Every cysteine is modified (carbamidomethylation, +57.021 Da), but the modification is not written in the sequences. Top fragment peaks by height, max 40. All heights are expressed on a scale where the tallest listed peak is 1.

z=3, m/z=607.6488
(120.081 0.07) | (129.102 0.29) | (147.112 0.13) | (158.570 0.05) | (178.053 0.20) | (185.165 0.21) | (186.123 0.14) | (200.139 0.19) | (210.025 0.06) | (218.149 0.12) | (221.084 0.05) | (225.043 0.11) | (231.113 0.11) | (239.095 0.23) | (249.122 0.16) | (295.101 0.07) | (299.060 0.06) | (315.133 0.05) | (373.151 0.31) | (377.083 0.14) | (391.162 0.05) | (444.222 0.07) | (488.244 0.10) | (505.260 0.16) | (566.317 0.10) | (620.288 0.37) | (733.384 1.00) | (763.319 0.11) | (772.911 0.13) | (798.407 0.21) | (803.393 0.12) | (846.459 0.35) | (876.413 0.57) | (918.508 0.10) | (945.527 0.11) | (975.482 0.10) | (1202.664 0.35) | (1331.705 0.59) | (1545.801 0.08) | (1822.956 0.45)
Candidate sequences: {"M[Oxidation]AKEGETLVLLDGTEAK": "very strong"}
Modifications: oxidation on M1 | Calculated monoisotopic mass: 1819.9237 Da | Bonds covered: 7 of 16 | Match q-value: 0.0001 | From protein: Phenylalanine--tRNA ligase beta subunit (pheT, Q8XE32) | Organism: Escherichia coli | Precursor neutral mass: 1819.925 Da
Explained peaks:
147.112	y1
218.149	y2
505.260	y5
620.288	y6
846.459	y8
945.527	y9
763.319	b7
876.413	b8
975.482	b9
488.244	b9²⁺
129.102	y1-H2O
200.139	y2-H2O

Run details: The sample under study is from Escherichia coli. Sample conditions: strain: chi1488 (minicell-producing); material: minicells (cell poles); extract: anti-GFP pull-down of MS2-GFP-bound RNA, on-bead tryptic digest. Protease: trypsin. The instrument in this experiment was Q Exactive Plus. Fragment m/z values are singly charged equivalents where a charge could be assigned, and as recorded otherwise.